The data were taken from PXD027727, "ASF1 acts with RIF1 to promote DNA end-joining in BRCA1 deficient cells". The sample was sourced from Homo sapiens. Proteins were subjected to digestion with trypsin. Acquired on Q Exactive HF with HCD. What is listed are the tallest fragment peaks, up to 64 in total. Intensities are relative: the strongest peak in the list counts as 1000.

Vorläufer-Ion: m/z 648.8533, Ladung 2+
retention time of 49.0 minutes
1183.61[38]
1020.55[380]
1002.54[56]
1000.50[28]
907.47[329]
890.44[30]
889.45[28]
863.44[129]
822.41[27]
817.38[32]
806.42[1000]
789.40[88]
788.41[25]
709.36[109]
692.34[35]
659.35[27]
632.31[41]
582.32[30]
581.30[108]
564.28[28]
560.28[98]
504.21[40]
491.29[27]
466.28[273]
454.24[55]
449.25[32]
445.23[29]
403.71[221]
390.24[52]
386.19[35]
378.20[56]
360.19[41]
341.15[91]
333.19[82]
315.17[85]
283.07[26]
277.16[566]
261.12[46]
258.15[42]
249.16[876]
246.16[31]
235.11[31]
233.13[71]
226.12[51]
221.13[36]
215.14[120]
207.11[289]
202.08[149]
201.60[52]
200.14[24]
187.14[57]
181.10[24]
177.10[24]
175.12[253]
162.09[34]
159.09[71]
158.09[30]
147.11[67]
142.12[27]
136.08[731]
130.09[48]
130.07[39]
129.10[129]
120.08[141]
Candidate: LYLTPQDYKR
Confidence: confident
Could also be: none found
Modifications: none; Elemental formula: C60H93N15O17; Theoretical neutral mass: 1295.6874 Da; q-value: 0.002; From protein: Acetyl-CoA carboxylase 1 (ACACA, Q13085); Protein positions: 1751-1760; Species: Homo sapiens; Measured neutral mass: 1295.692 Da; Cleavage: one end was not made by the enzyme
Fragment matches: 806.42 y6, 249.16 a2, 136.08 imm Y, 277.16 b2, 1020.55 y8, 907.47 y7, 466.28 y3, 175.12 y1, 403.71 y6^2+, 215.14 internal LT, 709.36 y5, 581.30 y4, 341.15 internal PQD, 789.40 y6-NH3, 187.14 internal LT-CO, 378.20 internal YLT, 1002.54 y8-H2O, 454.24 y7^2+, 390.24 b3, 226.12 internal PQ, 632.31 internal PQDYK, 360.19 internal YLT-H2O, 1183.61 y9, 692.34 y5-NH3, 449.25 y3-NH3, 158.09 y1-NH3, 890.44 y7-NH3, 445.23 y7-H2O^2+, 564.28 y4-NH3, 889.45 y7-H2O, 491.29 b4, 788.41 y6-H2O